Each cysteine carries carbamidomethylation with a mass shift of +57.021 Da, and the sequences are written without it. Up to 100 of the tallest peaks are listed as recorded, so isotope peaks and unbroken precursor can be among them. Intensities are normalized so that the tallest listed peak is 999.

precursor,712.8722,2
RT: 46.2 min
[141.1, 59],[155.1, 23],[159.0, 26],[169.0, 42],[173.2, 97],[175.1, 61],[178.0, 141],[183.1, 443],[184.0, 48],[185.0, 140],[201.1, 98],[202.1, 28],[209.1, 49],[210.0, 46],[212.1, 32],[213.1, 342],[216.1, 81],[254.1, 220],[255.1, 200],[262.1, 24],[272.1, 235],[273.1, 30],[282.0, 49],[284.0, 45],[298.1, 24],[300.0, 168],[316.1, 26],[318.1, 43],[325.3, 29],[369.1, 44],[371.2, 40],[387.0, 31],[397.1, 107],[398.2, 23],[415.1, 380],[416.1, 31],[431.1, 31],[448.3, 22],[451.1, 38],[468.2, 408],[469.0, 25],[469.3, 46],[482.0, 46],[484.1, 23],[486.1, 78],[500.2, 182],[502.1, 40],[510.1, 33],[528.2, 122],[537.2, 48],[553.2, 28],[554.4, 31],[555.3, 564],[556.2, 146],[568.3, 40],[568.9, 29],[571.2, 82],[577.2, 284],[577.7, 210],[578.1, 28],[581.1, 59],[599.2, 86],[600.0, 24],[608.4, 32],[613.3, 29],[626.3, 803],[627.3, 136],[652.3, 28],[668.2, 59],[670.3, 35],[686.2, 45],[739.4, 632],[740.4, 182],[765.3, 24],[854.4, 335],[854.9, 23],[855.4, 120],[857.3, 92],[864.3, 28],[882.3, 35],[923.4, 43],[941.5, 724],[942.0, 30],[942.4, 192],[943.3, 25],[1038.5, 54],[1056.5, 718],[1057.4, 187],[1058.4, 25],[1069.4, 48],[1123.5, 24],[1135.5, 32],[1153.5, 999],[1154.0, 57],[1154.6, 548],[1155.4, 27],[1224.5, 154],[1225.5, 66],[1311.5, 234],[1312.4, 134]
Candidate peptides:
#1 ISAPDSDLASPVPR, near certain
Molecular formula: C61H101N17O22 | Calculated monoisotopic mass: 1423.7307 Da | Cleavages seen: 12 of 13 | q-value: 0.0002 | Observed mass: 1423.730 Da
Peak identities:
1153.5,y11
626.3,y6
941.5,y9
1056.5,y10
739.4,y7
555.3,y5
183.1,b2-H2O
468.2,y4
854.4,y8
577.2,y11²⁺
272.1,b3 or y2
1311.5,y13
254.1,b3-H2O or y2-H2O
1057.4,y10 M+1
740.4,y7 M+1
1224.5,y12
556.2,y5 M+1
627.3,y6 M+1
1312.4,y13 M+1
201.1,b2
173.2,a2
571.2,b6
1225.5,y12 M+1
175.1,y1
668.2,b7-H2O
1038.5,y10-H2O
537.2,y5-H2O
686.2,b7
369.1,b4
923.4,y9-H2O
371.2,y3
608.4,y6-H2O
553.2,b6-H2O
484.1,b5

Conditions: The enzyme used for digestion was trypsin. Fragmentation: HCD. Expect fragment mass errors of up to 0.5 m/z.